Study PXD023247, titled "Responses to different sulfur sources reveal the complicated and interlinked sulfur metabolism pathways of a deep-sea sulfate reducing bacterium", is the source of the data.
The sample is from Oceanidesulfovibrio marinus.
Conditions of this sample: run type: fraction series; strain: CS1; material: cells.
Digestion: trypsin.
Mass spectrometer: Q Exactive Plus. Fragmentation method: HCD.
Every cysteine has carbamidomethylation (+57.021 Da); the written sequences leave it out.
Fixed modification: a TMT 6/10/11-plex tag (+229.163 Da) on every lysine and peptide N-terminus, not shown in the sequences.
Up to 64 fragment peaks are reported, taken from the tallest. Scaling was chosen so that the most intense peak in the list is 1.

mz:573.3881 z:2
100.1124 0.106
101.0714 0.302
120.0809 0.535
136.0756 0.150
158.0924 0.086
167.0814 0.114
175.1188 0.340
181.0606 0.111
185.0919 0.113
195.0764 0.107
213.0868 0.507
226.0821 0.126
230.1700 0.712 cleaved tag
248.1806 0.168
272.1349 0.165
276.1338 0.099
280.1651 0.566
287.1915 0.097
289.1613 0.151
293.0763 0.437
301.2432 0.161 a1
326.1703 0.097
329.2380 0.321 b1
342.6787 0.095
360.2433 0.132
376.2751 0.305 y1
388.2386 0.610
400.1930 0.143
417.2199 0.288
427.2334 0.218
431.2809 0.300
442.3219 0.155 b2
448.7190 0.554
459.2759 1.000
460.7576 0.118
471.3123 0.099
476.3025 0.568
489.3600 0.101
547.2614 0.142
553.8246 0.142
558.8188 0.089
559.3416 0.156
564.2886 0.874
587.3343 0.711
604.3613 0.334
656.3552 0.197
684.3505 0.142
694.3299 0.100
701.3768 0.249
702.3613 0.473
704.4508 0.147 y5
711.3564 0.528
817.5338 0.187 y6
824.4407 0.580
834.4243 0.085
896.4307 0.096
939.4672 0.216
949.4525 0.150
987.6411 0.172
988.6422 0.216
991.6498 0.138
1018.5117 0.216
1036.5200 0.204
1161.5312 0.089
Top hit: VLSAAVK (confidence 90%)
Elemental formula: C47[13C]8H98N10[15N]2O13
Theoretical neutral mass: 1144.7585 Da
Mass error: +2.7 ppm
Bonds covered: 3 of 6
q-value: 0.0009
Measured neutral mass: 1144.762 Da
Order not shown by the fragments: S3-V6